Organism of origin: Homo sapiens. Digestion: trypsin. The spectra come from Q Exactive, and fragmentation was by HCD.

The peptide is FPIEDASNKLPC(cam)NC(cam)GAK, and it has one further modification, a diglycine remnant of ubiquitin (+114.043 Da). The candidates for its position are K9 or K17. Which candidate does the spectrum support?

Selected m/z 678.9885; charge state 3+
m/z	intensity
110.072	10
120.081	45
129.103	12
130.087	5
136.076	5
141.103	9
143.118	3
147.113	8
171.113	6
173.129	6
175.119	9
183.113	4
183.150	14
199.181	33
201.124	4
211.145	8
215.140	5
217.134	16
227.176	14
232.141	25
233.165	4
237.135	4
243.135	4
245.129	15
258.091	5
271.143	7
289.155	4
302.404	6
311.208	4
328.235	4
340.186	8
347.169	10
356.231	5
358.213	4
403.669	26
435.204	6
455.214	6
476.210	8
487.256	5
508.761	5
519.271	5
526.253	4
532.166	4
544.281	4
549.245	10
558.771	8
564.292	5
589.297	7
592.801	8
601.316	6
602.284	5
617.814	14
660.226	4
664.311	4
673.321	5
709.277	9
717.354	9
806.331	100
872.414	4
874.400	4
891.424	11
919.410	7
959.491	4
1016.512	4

Assigned site K9: FPIEDASNK(gg)LPC(cam)NC(cam)GAK. ion(s): y7 2+ at 403.669, y6 at 709.277 and y7 at 806.331 | fits: K9 | does not fit: K17.

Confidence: 0.99
Interpreted peaks: 120.081 is imm. F | 129.103 is y1-H2O | 130.087 is y1-NH3 | 147.113 is y1 | 183.150 is internal-PI-CO | 201.124 is y2-NH3 | 211.145 is internal-PI | 215.140 is internal-IE-CO | 217.134 is a2 | 243.135 is internal-IE | 245.129 is b2 | 258.091 is internal-PC(cam) | 328.235 is internal-K(gg)L-CO | 340.186 is internal-PIE | 356.231 is internal-K(gg)L | 358.213 is b3 | 403.669 is y7 2+ | 435.204 is y4 | 455.214 is internal-PIED | 487.256 is b4 | 526.253 is internal-PIEDA | 532.166 is internal-PC(cam)NC(cam) | 549.245 is y5 | 558.771 is b9 2+ | 602.284 is b5 | 660.226 is internal-PC(cam)NC(cam)GA | 673.321 is b6 | 709.277 is y6 | 806.331 is y7 | 874.400 is b8 | 919.410 is y8